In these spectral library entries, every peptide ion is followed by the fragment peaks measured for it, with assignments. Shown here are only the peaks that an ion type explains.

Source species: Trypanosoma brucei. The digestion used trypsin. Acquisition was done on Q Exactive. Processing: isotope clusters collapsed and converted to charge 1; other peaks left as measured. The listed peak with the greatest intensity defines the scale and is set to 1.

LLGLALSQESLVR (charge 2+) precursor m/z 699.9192
[101.07,0.05] = imm(Q),[143.12,0.11] = int(LG-28),[157.13,0.10] = int(LA-28),[171.11,0.12] = int(LG),[173.13,0.15] = int(LS-28)
[175.12,0.20] = y(1),[185.13,0.12] = int(LA),[199.18,0.51] = a(2),[201.12,0.10] = int(LS),[227.18,0.31] = b(2)
[242.15,0.20] = int(GLA),[284.20,0.56] = b(3),[298.21,0.04] = int(LAL),[355.23,0.22] = int(LGLA),[385.25,0.06] = int(LALS)
[440.32,0.13] = a(5),[468.32,0.10] = b(5),[474.31,0.14] = y(4),[603.35,0.11] = y(5),[731.40,0.19] = y(6)
[818.44,0.86] = y(7),[931.52,0.75] = y(8),[1002.56,1.00] = y(9),[1172.67,0.74] = y(11)
P(correct): 99%